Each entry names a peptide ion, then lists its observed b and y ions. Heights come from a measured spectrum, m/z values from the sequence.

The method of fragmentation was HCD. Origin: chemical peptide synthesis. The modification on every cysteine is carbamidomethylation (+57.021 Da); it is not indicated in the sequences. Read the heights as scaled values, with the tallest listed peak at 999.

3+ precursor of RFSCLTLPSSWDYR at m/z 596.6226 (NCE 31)
175.1190 (40) = y1
276.1234 (30) = b4++
332.6654 (10) = b5++
338.1823 (370) = y2
383.1892 (150) = b6++
391.2088 (20) = b3
453.2092 (40) = y3
455.7063 (340) = y7++
512.2484 (20) = y8++
551.2395 (220) = b4
639.2885 (60) = y4
664.3235 (120) = b5
726.3206 (160) = y5
765.3712 (370) = b6
813.3526 (280) = y6
878.4553 (330) = b7
910.4053 (999) = y7
1023.4894 (50) = y8
1124.5371 (10) = y9

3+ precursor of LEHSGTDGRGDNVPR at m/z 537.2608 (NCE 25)
243.1339 (85) = b2
380.1928 (169) = b3
435.7307 (999) = y8++
467.2249 (68) = b4
485.2831 (68) = y4
493.2441 (17) = y9++
563.2496 (68) = b11++
572.2787 (237) = y11++
615.7947 (542) = y12++
684.3242 (491) = y13++
740.3210 (322) = b7
748.8455 (68) = y14++

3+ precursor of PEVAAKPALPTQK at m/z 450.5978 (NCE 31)
147.1128 (230) = y1
227.1026 (849) = b2
237.1396 (60) = y4++
275.1714 (110) = y2
326.1711 (410) = b3
347.2001 (50) = b7++
376.2191 (110) = y3
377.7265 (360) = y7++
382.7187 (40) = b8++
397.2082 (260) = b4
439.2607 (100) = b9++
441.7740 (60) = y8++
468.2453 (170) = b5
473.2718 (999) = y4
487.7871 (10) = b10++
512.8111 (70) = y10++
562.3453 (110) = y11++
586.3559 (270) = y5
596.3402 (70) = b6
626.8666 (80) = y12++
657.3930 (260) = y6
754.4457 (829) = y7
764.4301 (30) = b8
877.5142 (60) = b9
882.5407 (40) = y8
953.5778 (50) = y9
1024.6150 (50) = y10